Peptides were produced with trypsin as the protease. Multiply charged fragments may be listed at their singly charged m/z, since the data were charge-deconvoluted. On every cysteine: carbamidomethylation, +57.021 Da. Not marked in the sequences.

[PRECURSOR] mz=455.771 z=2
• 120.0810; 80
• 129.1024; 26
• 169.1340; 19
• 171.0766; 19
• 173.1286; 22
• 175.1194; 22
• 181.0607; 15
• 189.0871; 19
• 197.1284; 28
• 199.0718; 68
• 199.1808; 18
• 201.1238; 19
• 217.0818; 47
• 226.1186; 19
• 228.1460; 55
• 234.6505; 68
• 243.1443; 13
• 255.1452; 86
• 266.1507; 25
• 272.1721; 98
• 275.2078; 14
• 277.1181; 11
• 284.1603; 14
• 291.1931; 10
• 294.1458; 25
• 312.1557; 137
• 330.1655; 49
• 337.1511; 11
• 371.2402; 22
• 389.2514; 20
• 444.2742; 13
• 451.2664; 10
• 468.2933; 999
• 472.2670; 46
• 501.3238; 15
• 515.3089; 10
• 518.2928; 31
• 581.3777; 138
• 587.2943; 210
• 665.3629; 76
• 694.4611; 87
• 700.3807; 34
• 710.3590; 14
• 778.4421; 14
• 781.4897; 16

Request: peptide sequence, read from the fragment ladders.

The precursor at m/z 455.771, charge 2+, has a neutral mass of 909.527 Da.

y ions read from the C-terminal end; the starting point is water plus a proton (19.018):
y1 175.1194: +156.1016 = R
y2 272.1721: +97.0527 = P
y3 371.2402: +99.0681 = V
y4 468.2933: +97.0531 = P
y5 581.3777: +113.0844 = L/I
y6 694.4611: +113.0834 = L/I
y7 781.4897: +87.0286 = S
What is left from the last y ion to MH+: 129.05 = E

b-ion series, N-terminus onward, starting at 1.007 (a proton):
b2 217.0818: +216.0745 = tentatively D + T, or E + S, order unknown
b3 330.1655: +113.0837 = L/I

The matched peptide reads ESLLPVPR and has a calculated mass of 909.528 Da. The steps do not tell L from I, so the letters chosen there are not shown by the ladders.

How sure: 99%
Assignments: 175.12 = y1, 272.17 = y2, 371.24 = y3, 468.29 = y4, 234.65 = y4(2+), 581.38 = y5, 291.19 = y5(2+), 694.46 = y6, 781.49 = y7, 217.08 = b2, 330.17 = b3, 255.15 = y2-17, 451.27 = y4-17, 199.07 = b2-18, 312.16 = b3-18, 189.09 = a2, 169.13 = internal PV-28, 173.13 = internal SL-28, 197.13 = internal PV, 201.12 = internal SL